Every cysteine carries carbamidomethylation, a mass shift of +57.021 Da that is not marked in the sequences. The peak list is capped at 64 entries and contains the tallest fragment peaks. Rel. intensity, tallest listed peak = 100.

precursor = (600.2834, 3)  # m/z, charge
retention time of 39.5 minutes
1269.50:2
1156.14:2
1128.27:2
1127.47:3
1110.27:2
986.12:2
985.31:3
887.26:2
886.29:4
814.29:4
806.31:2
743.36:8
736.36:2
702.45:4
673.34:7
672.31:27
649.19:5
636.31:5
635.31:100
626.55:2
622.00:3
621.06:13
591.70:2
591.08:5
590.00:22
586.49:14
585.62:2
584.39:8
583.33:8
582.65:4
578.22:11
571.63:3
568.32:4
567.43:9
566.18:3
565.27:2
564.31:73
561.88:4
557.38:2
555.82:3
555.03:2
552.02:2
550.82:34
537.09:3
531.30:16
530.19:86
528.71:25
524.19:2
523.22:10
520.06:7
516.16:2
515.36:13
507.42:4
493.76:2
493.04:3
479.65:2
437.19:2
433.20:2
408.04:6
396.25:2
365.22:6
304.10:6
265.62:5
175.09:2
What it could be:
  DLS(+79.97)PGAPPAVAAAAPEER (near certain)
Chemical formula: C74H120N21O29P; Calculated mass: 1797.8298 Da; Precursor mass error: -0.8 ppm; Taxon: Mus musculus; Neutral mass: 1797.828 Da
What each peak is: 175.09 = y1, 265.62 = y4²⁺, 304.10 = y2, 433.20 = y3, 515.36 = b12-H3PO4²⁺, 523.22 = b6-H3PO4, 524.19 = b6-H3PO4 13C, 528.71 = b11²⁺, 530.19 = y4, 531.30 = y4 13C, 550.82 = b13-H3PO4²⁺, 564.31 = b12²⁺, 567.43 = precursor-H3PO4³⁺, 583.33 = y5-H2O, 586.49 = b14-H3PO4²⁺, 590.00 = y12²⁺, 621.06 = b6, 622.00 = b6 13C, 635.31 = b14²⁺, 672.31 = y6, 673.34 = y6 13C, 702.45 = y15²⁺, 743.36 = y7, 814.29 = y8, 886.29 = b9, 887.26 = b9 13C, 985.31 = b10, 986.12 = b10 13C, 1127.47 = b12, 1269.50 = b14

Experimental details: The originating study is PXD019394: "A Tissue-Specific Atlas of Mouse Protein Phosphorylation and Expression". Source organism: Mus musculus. Recorded for this sample: run type: fraction series; material: testis; extract: phosphopeptides, SCX-IMAC enrichment; fraction: 3. Cleaved with trypsin. MS2 spectra: CID, acquired on LTQ Orbitrap. MS2 resolution: low (0.5 m/z tolerance).